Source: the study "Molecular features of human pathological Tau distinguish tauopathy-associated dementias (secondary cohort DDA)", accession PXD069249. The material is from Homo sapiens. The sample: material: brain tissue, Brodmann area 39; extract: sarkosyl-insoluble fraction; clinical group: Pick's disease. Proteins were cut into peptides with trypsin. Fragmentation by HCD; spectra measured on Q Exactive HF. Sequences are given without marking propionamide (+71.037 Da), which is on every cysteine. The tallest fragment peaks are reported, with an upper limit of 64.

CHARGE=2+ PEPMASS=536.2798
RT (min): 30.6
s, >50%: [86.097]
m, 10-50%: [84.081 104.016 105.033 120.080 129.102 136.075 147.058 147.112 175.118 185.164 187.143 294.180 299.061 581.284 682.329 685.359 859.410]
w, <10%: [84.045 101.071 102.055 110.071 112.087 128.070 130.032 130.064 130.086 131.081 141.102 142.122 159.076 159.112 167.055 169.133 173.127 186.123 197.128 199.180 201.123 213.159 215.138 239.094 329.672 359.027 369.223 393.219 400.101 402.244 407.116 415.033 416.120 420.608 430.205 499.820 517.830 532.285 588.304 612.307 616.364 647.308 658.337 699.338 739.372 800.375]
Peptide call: LVCPADNLR (prob. 0.90)
Mods: only the fixed ones
Explained intensity: 28%
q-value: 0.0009
From protein: von Willebrand factor (VWF, P04275)
Residues: 774-782
Identified fragments: 86.10: imm(L/I) | 112.09: imm(R-17) | 175.12: y1 | 185.16: a2 | 213.16: b2 | 402.24: y3 | 430.21: y7^2+ | 588.30: y5 | 685.36: y6 | 859.41: y7